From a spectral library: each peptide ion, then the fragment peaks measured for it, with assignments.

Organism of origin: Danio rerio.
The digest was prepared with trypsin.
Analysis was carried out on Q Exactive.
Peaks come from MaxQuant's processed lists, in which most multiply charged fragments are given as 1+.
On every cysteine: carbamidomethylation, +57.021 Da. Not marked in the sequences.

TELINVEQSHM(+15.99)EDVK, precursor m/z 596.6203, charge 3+
101.071	9	immonium Q
102.055	12	immonium E
110.071	17	immonium H
120.081	8	?
127.086	2	?
129.066	5	?
129.102	29	y1-18
130.050	2	?
130.086	16	y1-17
136.076	24	?
140.070	19	?
141.065	5	?
143.118	2	?
145.097	2	?
147.113	38	y1
157.134	5	?
159.076	4	?
159.090	4	?
167.081	3	?
168.066	15	?
170.045	2	?
173.092	5	?
173.129	4	?
175.119	5	?
183.076	3	?
183.113	3	?
185.092	11	?
185.165	2	?
186.124	21	internal NV-28
187.071	3	?
189.087	3	?
197.128	6	?
199.180	20	internal LI-28
200.139	7	internal IN-28
201.124	10	internal VE-28
203.103	82	a2
213.087	7	b2-18
214.118	12	internal NV
215.139	11	internal EL-28
217.082	2	?
225.124	2	internal EL-18
226.117	3	?
227.102	3	?
227.174	10	internal LI
228.134	18	internal IN
228.172	2	y2-18
229.118	7	internal VE
230.116	2	?
231.097	100	b2
240.097	5	?
240.135	3	?
242.149	5	?
243.134	4	internal EL
246.181	46	y2
270.145	3	?
284.928	2	?
308.164	2	?
326.135	2	?
326.170	5	b3-18
327.204	2	internal INV
341.217	12	internal LIN
343.161	7	internal NVE
344.181	29	b3
348.187	3	?
355.069	3	?
357.067	5	?
361.206	3	y3
470.903	2	?
486.706	2	y8-17^2
490.245	3	y4
518.291	4	?
518.736	2	?
559.745	4	y9^2
573.288	4	y5-64
614.257	3	?
637.287	4	y5
657.292	2	y11-18^2
662.262	2	?
691.342	3	?
722.843	10	y12^2
747.388	6	y13-64^2
747.872	2	?
761.378	2	?
774.342	4	y6
779.380	7	y13^2
797.372	2	y7-64
849.387	4	?
861.371	12	y7
908.390	3	?
936.427	2	?
972.386	5	?
989.422	7	y8
1054.470	8	?
1100.468	6	y9-18
1118.464	15	y9
1135.483	4	?
1217.530	4	?
1217.547	7	y10
1267.590	8	y11-64
1331.590	37	y11
Match confidence: very strong

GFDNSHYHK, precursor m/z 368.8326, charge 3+
101.071	1	?
102.055	3	?
102.128	100	?
110.072	7	immonium H
115.050	1	?
120.081	35	immonium F
126.055	1	?
129.066	2	?
129.102	14	y1-18
130.065	2	?
130.086	8	y1-17
133.061	3	?
133.076	16	?
136.076	3	immonium Y
143.118	1	?
147.113	11	y1
155.082	2	?
157.134	1	?
159.091	7	?
159.113	2	?
167.056	3	?
171.077	2	?
173.129	2	?
175.119	4	?
177.102	14	a2
183.077	2	?
185.055	2	?
187.048	2	?
187.108	1	?
199.072	1	?
199.181	2	?
201.123	2	?
204.134	2	?
205.097	2	b2
207.112	1	?
216.098	1	?
216.135	1	?
219.149	2	?
230.077	2	?
234.145	9	?
240.098	2	?
240.135	2	?
261.158	2	?
266.161	1	y2-18
284.171	1	y2
288.203	3	?
299.061	2	?
301.130	2	?
314.680	1	?
322.187	7	?
336.165	1	y5^2
342.162	1	?
359.186	1	?
420.225	3	?
441.696	1	y7-18^2
442.190	2	y7-17^2
447.232	1	y3
486.258	1	?
491.244	3	?
494.237	3	?
503.281	1	?
510.224	2	?
521.274	2	?
573.299	3	?
585.299	1	?
608.305	1	?
622.315	3	?
637.296	3	?
638.311	3	?
671.320	1	y5
718.352	15	?
772.292	1	?
900.393	4	y7
Match confidence: very strong

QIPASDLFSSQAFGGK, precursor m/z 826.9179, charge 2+
101.071	5	a1
102.055	2	?
110.071	5	?
120.081	16	immonium F
129.066	15	?
129.102	10	y1-18
130.086	3	y1-17
136.076	8	?
141.066	2	internal AS-18
141.102	14	internal PA-28
142.122	2	?
147.113	6	y1
152.107	2	?
159.077	1	internal AS
159.091	2	?
169.097	19	internal PA
169.133	10	?
173.092	2	?
173.128	2	?
175.119	4	?
180.102	20	?
183.148	2	internal IP-28
185.092	2	?
186.124	3	y2-18
187.144	6	?
196.144	25	?
197.128	36	?
201.123	2	?
204.134	4	y2
211.143	2	internal IP
214.155	82	a2
215.139	4	?
221.128	2	?
224.139	11	b2-18
225.124	2	b2-17
226.118	2	?
228.134	2	?
238.117	2	internal PAS-18
242.150	16	b2
244.099	3	?
249.123	2	?
256.129	9	internal PAS
261.126	14	?
261.156	14	y3
296.056	5	?
310.173	2	?
316.152	3	internal SDL
322.176	3	b3-17
325.149	2	?
339.200	2	b3
342.061	11	?
353.145	5	?
364.149	3	?
371.155	28	internal PASD
374.168	2	internal SSQA
374.211	4	?
393.213	2	b4-17
408.224	9	y4
424.188	2	?
428.209	1	?
456.245	6	?
466.230	3	?
479.261	7	y5
484.239	9	internal PASDL
529.255	3	?
590.287	3	y6-17
603.304	2	?
607.315	3	y6
631.305	4	internal PASDLF
679.290	2	?
694.348	11	y7
718.336	2	?
740.352	10	?
781.381	26	y8
809.387	1	?
817.906	3	precursor-18^2
895.463	1	?
899.515	10	?
928.450	32	y9
933.418	1	?
974.454	4	?
975.443	3	?
1004.462	4	?
1014.529	2	?
1041.535	14	y10
1075.493	3	?
1115.586	3	?
1151.536	2	?
1152.523	1	?
1156.561	6	y11
1157.548	3	b11-17
1176.532	2	?
1243.593	23	y12
1278.630	3	?
1291.562	4	?
1314.630	12	y13
1391.715	5	?
1393.671	8	y14-18
1393.686	2	?
1411.681	100	y14
Match confidence: very strong

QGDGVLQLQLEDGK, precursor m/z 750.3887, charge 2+
101.071	38	a1
102.055	19	immonium E
104.053	16	?
110.071	58	?
120.081	71	?
129.102	67	y1-18
130.050	9	?
130.065	8	?
130.086	31	y1-17
133.043	8	?
136.076	79	?
141.066	10	?
141.102	8	?
147.113	36	y1
155.081	9	?
158.092	17	a2
159.076	16	?
159.092	22	?
165.103	9	?
168.077	6	b2-18
169.061	14	b2-17
173.091	6	?
175.120	39	?
182.715	6	?
183.112	10	?
183.150	6	?
185.165	45	?
186.088	23	b2
187.108	15	y2-17
187.145	7	?
197.129	18	?
200.139	17	?
201.087	19	?
201.123	14	?
202.081	10	?
204.135	67	y2
206.916	6	?
212.104	7	?
213.087	7	?
213.160	34	?
214.159	6	?
215.139	19	?
219.115	6	?
225.123	6	?
226.119	15	?
228.134	43	?
230.114	9	?
242.149	31	?
244.092	14	?
273.119	9	a3
283.105	17	b3-18
284.088	13	b3-17
297.155	14	?
301.152	8	y3-18
313.116	14	?
315.166	13	?
319.161	38	y3
341.108	69	b4-17
353.181	10	?
355.234	36	internal LQL
357.250	12	?
358.135	14	b4
370.212	7	?
386.203	14	?
394.169	16	?
411.201	8	?
412.182	87	?
429.206	11	?
430.188	14	y4-18
440.177	54	b5-17
448.204	27	y4
511.247	7	?
515.259	15	?
531.269	7	?
553.262	31	b6-17
561.286	34	y5
672.328	11	y6-17
675.777	6	?
689.341	45	y6
692.300	32	?
726.351	47	?
784.446	6	?
802.435	47	y7
803.421	13	?
855.371	9	?
898.525	7	?
901.503	10	?
912.430	19	?
913.456	32	y8-17
930.472	55	y8
969.558	8	?
1025.574	7	y9-18
1034.557	12	b10-18
1043.576	58	y9
1044.557	35	?
1058.527	12	?
1172.540	7	?
1174.543	11	?
1200.657	14	?
1481.754	100	?
Match confidence: very strong

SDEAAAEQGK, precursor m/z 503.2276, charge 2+
102.055	31	immonium E
115.051	8	?
129.102	49	y1-18
130.086	16	y1-17
131.081	10	?
143.081	10	internal AA
147.113	31	y1
155.081	6	?
156.611	4	?
157.061	38	?
167.055	12	?
173.093	5	internal EA-28
175.071	42	a2
175.119	6	?
183.113	10	?
200.139	33	?
201.086	21	internal EA
201.124	6	?
203.066	100	b2
204.134	36	y2
210.124	5	?
211.106	6	?
215.137	5	?
218.150	14	?
228.133	31	?
229.120	9	?
240.133	9	?
244.092	23	?
245.077	12	internal DE
254.113	10	?
258.144	27	?
260.195	21	?
262.143	9	?
275.170	15	?
276.155	35	?
297.155	10	?
299.061	33	?
314.097	6	b3-18
314.181	6	y3-18
315.164	17	y3-17
316.112	9	internal DEA
332.107	37	b3
332.192	15	y3
357.176	23	?
359.028	6	?
403.144	13	b4
461.234	22	y4
468.249	8	?
485.282	29	?
486.260	41	?
509.366	5	?
532.272	53	y5
603.308	73	y6
669.533	6	?
674.343	54	y7
803.381	37	y8
Match confidence: very strong

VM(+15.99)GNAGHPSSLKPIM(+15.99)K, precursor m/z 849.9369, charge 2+
110.071	4	immonium H
129.102	5	y1-18
141.067	1	?
147.113	2	y1
166.086	7	?
175.120	2	?
183.149	3	?
211.145	3	?
212.139	1	?
230.084	2	?
230.150	8	y2-64
247.111	5	b2
276.137	2	a3
294.148	16	y2
326.146	1	?
358.179	4	internal PIM(+15.99)
376.188	2	?
385.208	2	internal PSSL
418.173	1	b4
437.189	2	?
440.286	16	y4-64
442.191	1	?
482.237	1	b6-64
486.274	2	y4-18
489.211	2	b5
504.285	35	y4
513.302	3	internal PSSLK
591.299	7	?
602.261	2	?
619.293	19	b7-64
632.374	3	y5
637.285	3	?
655.297	13	a7
666.265	3	b7-17
683.291	20	b7
694.876	2	?
703.362	2	b14^2
713.380	1	?
721.890	1	?
722.516	2	?
726.882	2	y14^2
727.377	4	y14^2 iso1
736.387	1	?
753.884	2	?
757.841	1	?
776.885	2	b15^2
777.399	2	?
800.407	3	y15^2
800.915	3	y15^2 iso1
841.405	2	?
841.919	4	?
952.583	16	y9-64
1016.580	32	y9
1131.585	9	b12-64
1153.639	2	y10
1195.580	8	b12
1210.642	1	y11
1425.986	1	?
1507.782	3	?
1570.866	47	?
1616.849	11	?
1634.865	100	?
1698.868	88	precursor
Match confidence: very strong